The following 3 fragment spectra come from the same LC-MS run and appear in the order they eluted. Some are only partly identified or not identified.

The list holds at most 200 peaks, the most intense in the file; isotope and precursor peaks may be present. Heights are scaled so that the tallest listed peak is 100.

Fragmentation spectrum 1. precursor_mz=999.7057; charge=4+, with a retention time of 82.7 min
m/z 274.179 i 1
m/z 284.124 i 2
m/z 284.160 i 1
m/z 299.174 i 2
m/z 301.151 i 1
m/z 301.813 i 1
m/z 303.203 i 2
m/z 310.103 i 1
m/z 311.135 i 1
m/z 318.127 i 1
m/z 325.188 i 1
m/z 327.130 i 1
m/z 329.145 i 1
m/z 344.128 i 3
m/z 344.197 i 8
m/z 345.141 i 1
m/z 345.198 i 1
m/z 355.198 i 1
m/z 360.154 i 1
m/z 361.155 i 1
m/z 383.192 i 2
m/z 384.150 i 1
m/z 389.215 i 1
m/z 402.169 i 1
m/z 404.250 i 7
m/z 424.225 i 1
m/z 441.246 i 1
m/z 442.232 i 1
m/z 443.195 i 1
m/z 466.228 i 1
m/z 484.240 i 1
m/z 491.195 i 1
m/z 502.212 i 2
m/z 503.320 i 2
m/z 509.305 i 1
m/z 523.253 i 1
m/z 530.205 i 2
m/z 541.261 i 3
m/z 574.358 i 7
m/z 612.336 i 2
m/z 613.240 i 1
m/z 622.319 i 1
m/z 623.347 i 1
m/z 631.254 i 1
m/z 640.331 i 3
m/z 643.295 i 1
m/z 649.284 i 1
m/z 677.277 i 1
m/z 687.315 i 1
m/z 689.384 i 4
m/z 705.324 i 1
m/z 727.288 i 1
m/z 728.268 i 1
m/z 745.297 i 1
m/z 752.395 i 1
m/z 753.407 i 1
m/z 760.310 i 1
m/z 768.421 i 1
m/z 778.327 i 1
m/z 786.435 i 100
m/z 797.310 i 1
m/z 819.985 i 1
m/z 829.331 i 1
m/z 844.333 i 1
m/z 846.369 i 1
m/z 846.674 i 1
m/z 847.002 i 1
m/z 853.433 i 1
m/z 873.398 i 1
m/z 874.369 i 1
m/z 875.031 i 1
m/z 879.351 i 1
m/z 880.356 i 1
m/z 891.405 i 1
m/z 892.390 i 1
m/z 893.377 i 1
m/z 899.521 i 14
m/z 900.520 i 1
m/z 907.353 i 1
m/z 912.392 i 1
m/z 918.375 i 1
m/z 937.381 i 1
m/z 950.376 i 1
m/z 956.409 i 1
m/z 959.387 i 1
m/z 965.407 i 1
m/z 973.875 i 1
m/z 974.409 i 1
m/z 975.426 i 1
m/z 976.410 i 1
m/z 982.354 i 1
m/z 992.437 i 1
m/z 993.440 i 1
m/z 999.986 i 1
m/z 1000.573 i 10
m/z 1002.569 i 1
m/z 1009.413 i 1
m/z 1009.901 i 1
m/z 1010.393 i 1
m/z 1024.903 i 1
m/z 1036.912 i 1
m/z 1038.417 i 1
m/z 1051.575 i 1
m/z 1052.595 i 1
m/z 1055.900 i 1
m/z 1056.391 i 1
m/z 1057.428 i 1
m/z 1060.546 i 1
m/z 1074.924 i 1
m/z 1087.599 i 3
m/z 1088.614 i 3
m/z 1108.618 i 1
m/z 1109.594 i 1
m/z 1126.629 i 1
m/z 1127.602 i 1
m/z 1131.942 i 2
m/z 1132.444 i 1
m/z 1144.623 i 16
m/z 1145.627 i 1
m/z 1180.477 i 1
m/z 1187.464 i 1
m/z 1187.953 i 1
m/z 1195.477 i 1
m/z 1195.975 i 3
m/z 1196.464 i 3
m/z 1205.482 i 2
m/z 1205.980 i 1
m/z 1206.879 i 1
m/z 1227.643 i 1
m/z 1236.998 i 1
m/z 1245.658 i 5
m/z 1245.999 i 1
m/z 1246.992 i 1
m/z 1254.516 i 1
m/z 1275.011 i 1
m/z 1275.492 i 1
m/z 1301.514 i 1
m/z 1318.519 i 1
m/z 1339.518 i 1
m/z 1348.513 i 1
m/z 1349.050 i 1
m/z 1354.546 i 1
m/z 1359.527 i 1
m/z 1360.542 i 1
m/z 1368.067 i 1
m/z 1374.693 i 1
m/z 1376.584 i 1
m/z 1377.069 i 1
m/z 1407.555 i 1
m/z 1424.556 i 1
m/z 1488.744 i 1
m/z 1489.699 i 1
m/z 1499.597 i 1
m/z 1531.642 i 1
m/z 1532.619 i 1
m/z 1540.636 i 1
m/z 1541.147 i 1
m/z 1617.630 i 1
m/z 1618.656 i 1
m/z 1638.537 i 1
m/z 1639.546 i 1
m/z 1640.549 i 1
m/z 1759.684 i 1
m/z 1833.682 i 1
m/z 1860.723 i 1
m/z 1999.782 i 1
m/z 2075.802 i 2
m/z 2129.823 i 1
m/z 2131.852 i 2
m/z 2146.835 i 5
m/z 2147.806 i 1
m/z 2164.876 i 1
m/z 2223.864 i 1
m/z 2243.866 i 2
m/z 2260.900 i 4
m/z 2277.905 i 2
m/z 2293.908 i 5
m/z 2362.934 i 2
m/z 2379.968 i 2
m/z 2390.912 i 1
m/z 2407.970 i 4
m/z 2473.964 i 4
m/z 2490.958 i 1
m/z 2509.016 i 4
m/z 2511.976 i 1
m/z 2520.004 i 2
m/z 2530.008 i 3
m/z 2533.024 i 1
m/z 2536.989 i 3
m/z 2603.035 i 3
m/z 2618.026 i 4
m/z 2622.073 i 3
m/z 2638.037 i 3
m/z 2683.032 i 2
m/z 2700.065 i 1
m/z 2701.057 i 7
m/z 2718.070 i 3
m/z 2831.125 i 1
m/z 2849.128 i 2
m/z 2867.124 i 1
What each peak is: 786.435: y8+, 1144.623: y12+, 899.521: y9+, 344.197: b3-H2O+, 404.250: y4+, 574.358: y6+, 1245.658: y13+, 689.384: y7+, 1087.599: y11+, 2622.073: b20+, 541.261: internal-PDAVTG, 344.128: internal-PDM, 284.124: internal-PDA, 530.205: internal-PDMW, 383.192: internal-PDAV, 503.320: y5+, 299.174: internal-NLA, 303.203: y3+, 768.421: y8-H2O+, 360.154: internal-FPD, 687.315: b6-H2O+, 705.324: b6+, 873.398: b7-H2O+, 631.254: internal-PDMWT, 327.130: internal-NET-H2O, 891.405: b7+, 345.141: internal-NET, 1145.627: y12+ isotope, 325.188: internal-PLN, 484.240: internal-PDAVT, 1254.516: b19++, 1540.636: b25-NH3++, 1127.602: y12-NH3+, 491.195: internal-FPDM, 745.297: internal-PDMWTN, 1488.744: y15+, 1541.147: b25-NH3++ isotope, 345.198: b3-H2O+ isotope, 318.127: internal-MW, 900.520: y9+ isotope, 509.305: internal-PLNLA, 361.155: internal-FPD isotope, 441.246: b4-H2O+
Best hit: ITFPDMWTNTC[+305.0682]C[+57.0215]SHPLNLANETGSTLPDAVTGVK
Confidence: speculative, 30%
Other candidates: n/a

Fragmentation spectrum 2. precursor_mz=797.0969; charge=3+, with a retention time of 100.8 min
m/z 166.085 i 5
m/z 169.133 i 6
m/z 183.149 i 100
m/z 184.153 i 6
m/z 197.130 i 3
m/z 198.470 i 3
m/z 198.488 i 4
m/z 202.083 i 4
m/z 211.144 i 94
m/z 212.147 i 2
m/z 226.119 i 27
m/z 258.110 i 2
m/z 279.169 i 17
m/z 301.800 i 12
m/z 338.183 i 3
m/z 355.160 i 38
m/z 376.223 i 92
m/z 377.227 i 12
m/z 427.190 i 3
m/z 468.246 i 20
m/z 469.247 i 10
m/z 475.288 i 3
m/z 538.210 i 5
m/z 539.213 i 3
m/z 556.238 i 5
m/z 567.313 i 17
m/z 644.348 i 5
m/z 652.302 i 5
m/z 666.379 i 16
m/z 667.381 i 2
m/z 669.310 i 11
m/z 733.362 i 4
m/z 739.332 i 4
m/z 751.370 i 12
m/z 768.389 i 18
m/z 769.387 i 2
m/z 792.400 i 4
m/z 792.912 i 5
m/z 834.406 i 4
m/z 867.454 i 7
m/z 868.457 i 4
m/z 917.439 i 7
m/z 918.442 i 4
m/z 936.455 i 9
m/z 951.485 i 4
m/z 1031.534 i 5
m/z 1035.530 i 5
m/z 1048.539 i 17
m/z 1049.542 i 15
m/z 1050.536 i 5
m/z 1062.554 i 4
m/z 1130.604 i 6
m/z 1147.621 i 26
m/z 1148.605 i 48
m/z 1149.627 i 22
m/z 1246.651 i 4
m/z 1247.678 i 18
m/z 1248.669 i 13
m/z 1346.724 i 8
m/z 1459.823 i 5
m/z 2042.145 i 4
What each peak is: 376.223: y3+, 355.160: internal-PQE, 468.246: internal-PQEL, 768.389: b7+, 279.169: y2+, 567.313: internal-PQELV, 666.379: internal-PQELVV, 751.370: b7-NH3+, 377.227: y3+ isotope, 669.310: b6+, 469.247: internal-PQEL isotope, 867.454: b8+, 166.085: y1+, 652.302: b6-NH3+, 556.238: b5+, 202.083: b2+, 868.457: b8+ isotope, 427.190: b4+, 475.288: y4+, 667.381: internal-PQELVV isotope, 769.387: b7+ isotope
Best hit: SNPQELVVPVIGGHSGETIVPLF
Confidence: good, 90%
Other candidates: n/a
Formula: C109H173N27O33 | Precursor mass error: -0.0 ppm | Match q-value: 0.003 | From protein: Malate dehydrogenase (SMACR_07106, A0A8S8ZPP0) | Termini: one end was not made by the enzyme

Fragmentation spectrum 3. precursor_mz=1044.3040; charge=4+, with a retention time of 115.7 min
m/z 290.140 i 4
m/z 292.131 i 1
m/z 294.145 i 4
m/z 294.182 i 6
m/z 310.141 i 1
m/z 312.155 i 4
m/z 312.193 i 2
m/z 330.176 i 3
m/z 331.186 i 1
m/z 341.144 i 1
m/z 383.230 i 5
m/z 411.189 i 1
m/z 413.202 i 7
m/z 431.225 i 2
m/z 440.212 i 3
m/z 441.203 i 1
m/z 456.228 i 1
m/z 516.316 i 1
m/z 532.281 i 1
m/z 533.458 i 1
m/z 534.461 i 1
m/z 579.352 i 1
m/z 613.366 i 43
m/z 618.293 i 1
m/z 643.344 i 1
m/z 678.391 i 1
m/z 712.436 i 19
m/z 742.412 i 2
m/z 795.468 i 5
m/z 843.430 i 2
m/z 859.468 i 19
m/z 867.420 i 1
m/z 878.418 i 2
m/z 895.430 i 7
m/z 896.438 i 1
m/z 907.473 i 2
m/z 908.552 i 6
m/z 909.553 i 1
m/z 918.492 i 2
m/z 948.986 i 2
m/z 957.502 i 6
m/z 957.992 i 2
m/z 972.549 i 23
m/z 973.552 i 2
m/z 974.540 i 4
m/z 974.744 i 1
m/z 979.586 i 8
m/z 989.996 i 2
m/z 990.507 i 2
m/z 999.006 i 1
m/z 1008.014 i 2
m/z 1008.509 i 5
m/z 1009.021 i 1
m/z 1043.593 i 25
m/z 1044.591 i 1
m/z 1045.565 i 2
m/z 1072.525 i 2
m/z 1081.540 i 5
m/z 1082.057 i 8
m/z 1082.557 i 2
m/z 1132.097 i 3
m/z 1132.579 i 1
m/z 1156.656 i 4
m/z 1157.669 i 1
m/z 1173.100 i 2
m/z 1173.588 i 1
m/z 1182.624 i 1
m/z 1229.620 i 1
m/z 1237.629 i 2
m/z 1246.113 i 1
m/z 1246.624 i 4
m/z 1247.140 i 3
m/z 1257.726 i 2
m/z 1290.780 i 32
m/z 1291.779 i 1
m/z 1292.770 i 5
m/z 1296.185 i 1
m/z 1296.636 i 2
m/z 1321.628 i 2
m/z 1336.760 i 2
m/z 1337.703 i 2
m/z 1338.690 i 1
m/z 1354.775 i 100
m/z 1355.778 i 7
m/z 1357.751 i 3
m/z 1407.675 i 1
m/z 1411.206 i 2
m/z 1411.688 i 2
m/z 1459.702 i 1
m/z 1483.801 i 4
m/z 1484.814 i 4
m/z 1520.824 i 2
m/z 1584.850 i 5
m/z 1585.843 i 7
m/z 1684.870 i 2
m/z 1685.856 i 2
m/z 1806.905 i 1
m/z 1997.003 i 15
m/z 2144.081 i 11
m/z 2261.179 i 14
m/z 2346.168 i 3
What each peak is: 1354.775: y12+, 613.366: y5+, 1290.780: y12-CH4SO+, 972.549: y8+, 859.468: y7+, 712.436: y6+, 1997.003: b19-H2O+, 2261.179: b21+, 2144.081: b20-H2O+, 979.586: y9-CH4SO+, 1585.843: y14+ isotope, 895.430: b8+, 1355.778: y12+ isotope, 908.552: y8-CH4SO+, 294.182: internal-PTL-H2O, 957.502: b18++, 1584.850: y14+, 1081.540: b20++, 383.230: internal-PTLA, 795.468: y7-CH4SO+, 1008.509: b19++ isotope, 1156.656: y10+, 290.140: y2+, 1484.814: y13+ isotope, 1483.801: y13+, 440.212: internal-PENV, 1684.870: b15+, 1257.726: y11+, 1008.014: b19++, 1173.100: b22-NH3++, 973.552: y8+ isotope, 1237.629: b23-NH3++, 312.193: internal-PTL, 948.986: b18-NH3++, 742.412: y13++, 1072.525: b20-H2O++, 1336.760: y12-H2O+, 1321.628: b12+, 878.418: b8-NH3+, 1157.669: y10+ isotope, 643.344: internal-PTLALM[+15.9949], 1246.113: b23++, 909.553: y8-CH4SO+ isotope, 516.316: y4+, 456.228: b4+, 896.438: b8+ isotope, 341.144: internal-PEN, 1291.779: y12-CH4SO+ isotope, 999.006: b19-H2O++
Best hit: C[+39.9949]IAKPENVPETVHLLGATTFVTEVTEPTLALM[+15.9949]VPLLDR
Confidence: fair, 70%
Other candidates: n/a

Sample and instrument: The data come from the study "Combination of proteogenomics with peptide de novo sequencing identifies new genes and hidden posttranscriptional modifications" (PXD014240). The sample originates from Sordaria macrospora. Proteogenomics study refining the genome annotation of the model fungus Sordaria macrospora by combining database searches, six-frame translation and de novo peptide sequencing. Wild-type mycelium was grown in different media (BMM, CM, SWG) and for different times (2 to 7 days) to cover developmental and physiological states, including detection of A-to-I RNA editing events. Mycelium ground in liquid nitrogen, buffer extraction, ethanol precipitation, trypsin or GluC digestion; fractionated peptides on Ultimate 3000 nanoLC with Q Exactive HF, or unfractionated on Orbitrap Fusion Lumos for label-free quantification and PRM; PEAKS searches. Sample details: strain: R19027 (wild type); genotype: wild type; genome: PRJNA391581; material: mycelium; time: 7 days; medium: BMM liquid medium; method: trypsin digestion, pH 8. The digestion used trypsin.